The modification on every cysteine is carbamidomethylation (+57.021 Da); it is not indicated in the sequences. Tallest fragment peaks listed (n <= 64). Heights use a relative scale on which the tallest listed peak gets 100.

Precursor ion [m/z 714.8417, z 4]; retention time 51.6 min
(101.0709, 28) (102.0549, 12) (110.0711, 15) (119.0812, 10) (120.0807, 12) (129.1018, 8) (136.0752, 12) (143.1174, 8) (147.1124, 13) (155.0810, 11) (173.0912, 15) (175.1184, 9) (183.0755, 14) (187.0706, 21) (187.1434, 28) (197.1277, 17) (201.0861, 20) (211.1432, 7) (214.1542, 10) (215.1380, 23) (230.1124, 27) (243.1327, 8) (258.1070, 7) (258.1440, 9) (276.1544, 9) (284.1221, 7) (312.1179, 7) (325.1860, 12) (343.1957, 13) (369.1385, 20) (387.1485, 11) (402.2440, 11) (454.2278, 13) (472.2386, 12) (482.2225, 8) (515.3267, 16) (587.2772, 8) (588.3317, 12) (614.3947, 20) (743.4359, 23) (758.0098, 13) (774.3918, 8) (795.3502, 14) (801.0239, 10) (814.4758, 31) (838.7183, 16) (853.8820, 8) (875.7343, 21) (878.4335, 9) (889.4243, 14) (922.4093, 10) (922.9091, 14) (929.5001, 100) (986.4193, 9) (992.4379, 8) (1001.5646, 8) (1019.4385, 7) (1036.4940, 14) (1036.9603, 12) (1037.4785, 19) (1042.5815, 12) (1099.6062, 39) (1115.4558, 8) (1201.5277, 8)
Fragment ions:
- 147.1124: y1
- 276.1544: y2
- 588.3317: y5
- 774.3918: y7
- 889.4243: y8
- 1036.4940: y9
- 587.2772: y10(2+)
- 853.8820: y15(2+)
- 922.4093: y16(2+)
- 1036.9603: y18(2+)
- 758.0098: y20(3+)
- 801.0239: y21(3+)
- 838.7183: y22(3+)
- 215.1380: b2
- 343.1957: b3
- 129.1018: y1-H2O
- 258.1440: y2-H2O
- 197.1277: b2-H2O
- 325.1860: b3-H2O
- 187.1434: a2
- 258.1070: int ADA
- 387.1485: int AEEG
- 472.2386: int TQLE
- 101.0709: imm Q
- 102.0549: imm E
- 110.0711: imm H
- 120.0807: imm F
- 922.9091: y16(2+) M+1
Interpretation: ITQLEAQTQHFAEEGHFDADALQEK - very high, 99%
Modified residues: none; Calculated mass: 2855.3362 Da; Mass error: +0.5 ppm; Explained intensity: 38%; Cleavages seen: 14 of 24; From protein: Spectrin alpha chain, non-erythrocytic 1-like (LOC116308157, A0A6P8J9G7); Location: 1660-1684; Neutral mass: 2855.338 Da; Stretches of unproven order: I1-T2, A6-Q7, T8-Q9, F11-G15, A19-D20, A21-Q23

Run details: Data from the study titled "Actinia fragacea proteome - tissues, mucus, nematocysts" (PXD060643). The sample derives from Actinia fragacea. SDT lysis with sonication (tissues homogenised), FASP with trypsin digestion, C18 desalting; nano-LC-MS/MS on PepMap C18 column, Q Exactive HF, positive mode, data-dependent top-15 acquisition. Conditions of this sample: extract: SDT buffer protein extract, trypsin digest. The enzyme used for digestion was trypsin. Which instrument? Q Exactive HF.